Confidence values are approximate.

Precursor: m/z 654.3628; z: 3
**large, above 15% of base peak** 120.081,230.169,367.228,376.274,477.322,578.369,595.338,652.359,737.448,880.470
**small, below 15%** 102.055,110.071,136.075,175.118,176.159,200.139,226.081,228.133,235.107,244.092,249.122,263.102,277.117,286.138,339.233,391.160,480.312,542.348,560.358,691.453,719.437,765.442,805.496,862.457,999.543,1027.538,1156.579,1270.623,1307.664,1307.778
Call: (+229.16)-HLDGIDFENLTTK(+229.16) (confidence 0.99)
Mods: a TMT 6/10/11-plex tag on the N-terminus and a TMT 6/10/11-plex tag on K13
Calculated monoisotopic mass: 1960.0671 Da
Bond coverage: 12 of 12
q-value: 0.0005
Protein: Cobalamin-independent methionine synthase MetE C-terminal/archaeal domain-containing protein (NEMVEDRAFT_v1g238554, A7RIK3)
Protein positions: 83-95
Species: Nematostella vectensis
Precursor neutral mass: 1960.067 Da
Residues whose order the peaks leave open: none
Fragment annotation: 880.470 = b6, 578.369 = y3, 120.081 = immonium F, 477.322 = y2, 652.359 = b4, 376.274 = y1, 595.338 = b3, 230.169 = cleaved tag, 737.448 = a5, 367.228 = b1, 765.442 = b5, 235.107 = internal DF-CO, 1156.579 = b8, 1027.538 = b7, 691.453 = y4, 480.312 = b2, 805.496 = y5, 999.543 = a7, 200.139 = internal NL-CO, 1270.623 = b9, 102.055 = immonium E, 263.102 = internal DF, 277.117 = internal FE, 862.457 = b6-H2O, 244.092 = internal EN, 110.071 = immonium H, 391.160 = internal FEN, 226.081 = internal EN-H2O, 339.233 = a1, 249.122 = internal FE-CO, 560.358 = y3-H2O, 286.138 = internal LDG, 228.133 = internal NL

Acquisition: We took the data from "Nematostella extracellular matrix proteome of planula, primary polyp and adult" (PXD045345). This sample is of Nematostella vectensis origin. Recorded for this sample: material: decellularized mesoglea (extracellular matrix). enzyme=trypsin. The experiment used Q Exactive as its mass spectrometer.